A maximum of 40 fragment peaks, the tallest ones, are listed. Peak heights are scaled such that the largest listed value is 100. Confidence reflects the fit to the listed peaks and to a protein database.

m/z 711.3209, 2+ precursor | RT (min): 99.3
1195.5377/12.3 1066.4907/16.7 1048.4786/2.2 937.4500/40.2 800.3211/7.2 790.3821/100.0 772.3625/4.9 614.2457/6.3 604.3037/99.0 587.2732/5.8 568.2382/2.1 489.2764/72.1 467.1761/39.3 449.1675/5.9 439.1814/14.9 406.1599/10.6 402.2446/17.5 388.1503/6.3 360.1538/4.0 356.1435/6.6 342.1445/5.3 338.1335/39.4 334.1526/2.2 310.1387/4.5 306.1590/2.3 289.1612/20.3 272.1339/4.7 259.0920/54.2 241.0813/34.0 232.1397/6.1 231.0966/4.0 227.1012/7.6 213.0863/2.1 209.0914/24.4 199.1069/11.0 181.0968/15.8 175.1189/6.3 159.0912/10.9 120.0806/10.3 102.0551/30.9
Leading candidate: EPEEFWN(deam)SLGGR, 98%
Mods: deamidation on N7
Chemical formula: C63H88N16O22
Mass error: +0.9 ppm
Explained intensity: 92%
Backbone bonds with an ion: 10 of 11
From protein: Scinderin (Scin, Q60604)
Position in protein: 585-596
Peak labels: 102.0551 -> a1, 120.0806 -> imm. F, 159.0912 -> imm. W, 175.1189 -> y1, 199.1069 -> a2, 209.0914 -> b2-18, 227.1012 -> b2, 231.0966 -> internal-EE-28, 232.1397 -> y2, 241.0813 -> internal-EE-18, 259.0920 -> internal-EE, 272.1339 -> y3-17, 289.1612 -> y3, 306.1590 -> internal-FW-28, 334.1526 -> internal-FW, 338.1335 -> b3-18, 356.1435 -> b3, 388.1503 -> internal-EEF-18, 402.2446 -> y4, 406.1599 -> internal-EEF, 467.1761 -> b4-18, 489.2764 -> y5, 587.2732 -> y6-17, 604.3037 -> y6, 614.2457 -> b5-18, 790.3821 -> y7, 800.3211 -> b6-18, 937.4500 -> y8, 1048.4786 -> y9-18, 1066.4907 -> y9, 1195.5377 -> y10

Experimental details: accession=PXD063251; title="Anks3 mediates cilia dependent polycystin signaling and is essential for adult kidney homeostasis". The sample originates from Mus musculus. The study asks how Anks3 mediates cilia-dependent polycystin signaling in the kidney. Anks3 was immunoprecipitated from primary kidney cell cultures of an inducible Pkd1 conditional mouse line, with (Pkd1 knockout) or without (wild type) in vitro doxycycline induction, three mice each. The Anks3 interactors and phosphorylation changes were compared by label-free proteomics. Sample details: strain: Pkd1 flox/flox; Pax8rtTA; TetOCre; material: primary kidney cell culture; extract: anti-Anks3 immunoprecipitate, 75 kDa gel band. Cleavage enzyme: trypsin. For these measurements the instrument was Q Exactive Plus.